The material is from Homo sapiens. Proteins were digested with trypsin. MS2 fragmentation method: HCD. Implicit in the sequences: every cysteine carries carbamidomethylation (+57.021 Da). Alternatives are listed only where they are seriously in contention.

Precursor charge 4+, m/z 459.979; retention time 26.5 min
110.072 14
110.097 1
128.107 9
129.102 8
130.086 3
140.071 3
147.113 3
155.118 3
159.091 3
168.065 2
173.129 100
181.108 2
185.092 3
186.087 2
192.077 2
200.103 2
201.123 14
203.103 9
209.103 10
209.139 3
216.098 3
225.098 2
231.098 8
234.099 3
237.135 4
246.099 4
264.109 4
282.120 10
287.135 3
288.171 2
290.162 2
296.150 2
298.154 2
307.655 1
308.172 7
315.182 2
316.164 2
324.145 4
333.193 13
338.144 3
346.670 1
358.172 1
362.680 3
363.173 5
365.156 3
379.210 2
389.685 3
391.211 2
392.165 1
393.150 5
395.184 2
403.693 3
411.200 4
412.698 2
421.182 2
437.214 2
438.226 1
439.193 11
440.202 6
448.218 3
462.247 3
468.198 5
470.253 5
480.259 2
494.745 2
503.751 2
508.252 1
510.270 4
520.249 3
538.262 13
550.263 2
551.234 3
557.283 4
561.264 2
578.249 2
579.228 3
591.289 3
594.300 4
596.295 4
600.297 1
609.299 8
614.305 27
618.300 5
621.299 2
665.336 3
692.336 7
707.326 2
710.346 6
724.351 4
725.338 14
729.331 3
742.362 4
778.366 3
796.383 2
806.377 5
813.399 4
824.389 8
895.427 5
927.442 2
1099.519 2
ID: TVTEAHVATNAQGSHWK
Certainty: 99%
Alternatives: none in contention
PTMs: none | Monoisotopic mass: 1835.8915 Da | Bond coverage: 10 of 16 | Measured neutral mass: 1835.887 Da
Fragment annotation:
110.072	H immonium
129.102	y1-H2O
130.086	y1-NH3
147.113	y1
159.091	W immonium
173.129	a2
181.108	int AH-CO
186.087	int NA
200.103	int AQ
201.123	b2
203.103	int TE-CO
209.103	int AH
209.139	int HV-CO
216.098	int TN
225.098	int SH
231.098	int TE
237.135	int HV
264.109	int GSH-H2O
282.120	int GSH
287.135	int ATN
296.150	int HW-CO
307.655	y5++
308.172	int AHV
315.182	y2-H2O
316.164	y2-NH3
324.145	int HW
333.193	y2
338.144	int EAH
358.172	int ATNA
362.680	y6-H2O++
363.173	y6-NH3++
379.210	int AHVA
437.214	int EAHV
439.193	int TEAH
468.198	int GSHW
470.253	y3
503.751	b10-H2O++
550.263	y10++
557.283	y4
591.289	y11-NH3++
596.295	y5-H2O
614.305	y5
621.299	b6-H2O
724.351	y6-H2O
725.338	y6-NH3
742.362	y6
813.399	y7
927.442	y8
1099.519	y10